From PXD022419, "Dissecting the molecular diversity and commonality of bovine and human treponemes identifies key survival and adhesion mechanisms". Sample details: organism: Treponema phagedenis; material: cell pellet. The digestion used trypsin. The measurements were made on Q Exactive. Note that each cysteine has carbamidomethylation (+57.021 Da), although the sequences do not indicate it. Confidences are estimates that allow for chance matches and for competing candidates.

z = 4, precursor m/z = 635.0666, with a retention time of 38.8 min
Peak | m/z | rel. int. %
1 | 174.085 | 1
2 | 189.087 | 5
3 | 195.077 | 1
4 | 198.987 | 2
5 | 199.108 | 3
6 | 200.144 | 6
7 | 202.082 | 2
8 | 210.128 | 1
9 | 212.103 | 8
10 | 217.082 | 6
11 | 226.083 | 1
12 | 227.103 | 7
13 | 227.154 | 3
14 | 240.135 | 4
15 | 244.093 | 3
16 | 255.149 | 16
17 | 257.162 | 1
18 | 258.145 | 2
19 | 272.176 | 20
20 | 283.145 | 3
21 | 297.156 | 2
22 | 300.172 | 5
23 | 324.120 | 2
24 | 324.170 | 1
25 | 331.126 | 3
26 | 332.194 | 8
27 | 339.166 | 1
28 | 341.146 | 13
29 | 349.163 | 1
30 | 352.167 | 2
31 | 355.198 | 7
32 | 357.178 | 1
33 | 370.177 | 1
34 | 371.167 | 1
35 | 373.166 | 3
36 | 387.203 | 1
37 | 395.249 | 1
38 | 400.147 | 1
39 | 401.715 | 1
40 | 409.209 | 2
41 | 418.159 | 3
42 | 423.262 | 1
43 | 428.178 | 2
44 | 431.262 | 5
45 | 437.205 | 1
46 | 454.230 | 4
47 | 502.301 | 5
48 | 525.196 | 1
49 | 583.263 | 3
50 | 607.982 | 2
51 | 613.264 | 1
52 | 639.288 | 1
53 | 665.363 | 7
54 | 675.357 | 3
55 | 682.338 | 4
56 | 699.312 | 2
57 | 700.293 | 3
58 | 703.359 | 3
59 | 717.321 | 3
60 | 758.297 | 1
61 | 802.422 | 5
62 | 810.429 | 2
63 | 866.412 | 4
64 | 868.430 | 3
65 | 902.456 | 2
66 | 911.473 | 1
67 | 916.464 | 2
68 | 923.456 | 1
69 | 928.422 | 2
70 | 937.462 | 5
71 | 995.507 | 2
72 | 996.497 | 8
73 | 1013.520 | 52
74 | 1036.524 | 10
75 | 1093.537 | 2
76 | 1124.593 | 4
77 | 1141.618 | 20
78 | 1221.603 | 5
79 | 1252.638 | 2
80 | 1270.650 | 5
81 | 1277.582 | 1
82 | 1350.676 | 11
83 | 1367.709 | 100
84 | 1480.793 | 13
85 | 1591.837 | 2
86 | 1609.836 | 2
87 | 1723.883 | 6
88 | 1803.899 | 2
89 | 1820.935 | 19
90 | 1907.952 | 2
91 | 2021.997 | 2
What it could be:
1. WLSENSPNELPEKPNHYAVGQK, firm
Calculated monoisotopic mass: 2536.2347 Da
Precursor mass error: +1.0 ppm
Cleavages seen: 18 of 21
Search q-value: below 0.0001
Measured neutral mass: 2536.237 Da
Order not shown by the fragments: W1-L2, G20-K22
Matched peaks:
  332.194 y3
  431.262 y4
  502.301 y5
  665.363 y6
  802.422 y7
  401.715 y7(2+)
  916.464 y8
  1013.520 y9
  1141.618 y10
  1270.650 y11
  1367.709 y12
  1480.793 y13
  1609.836 y14
  1723.883 y15
  1820.935 y16
  1907.952 y17
  2021.997 y18
  300.172 b2
  387.203 b3
  717.321 b6
  928.422 b8
  257.162 y2-H2O
  258.145 y2-NH3
  996.497 y9-NH3
  1124.593 y10-NH3
  1252.638 y11-H2O
  1350.676 y12-NH3
  675.357 y12-H2O(2+)
  1591.837 y14-H2O
  1803.899 y16-NH3
  902.456 y16-NH3(2+)
  613.264 b5-NH3
  699.312 b6-H2O
  700.293 b6-NH3
  272.176 a2
  189.087 internal SE-CO
  199.108 internal PE-CO
  202.082 internal NS
  212.103 internal PN
  217.082 internal SE
  226.083 internal EN-H2O
  227.103 internal PE
  244.093 internal EN
  331.126 internal SEN
  339.166 internal NEL-H2O
  341.146 internal PNE
  349.163 internal PNH
  355.198 internal PEK
  357.178 internal NEL
  418.159 internal SENS
  428.178 internal ENSP
  454.230 internal PNEL
  583.263 internal PNHYA
  703.359 internal PEKPNH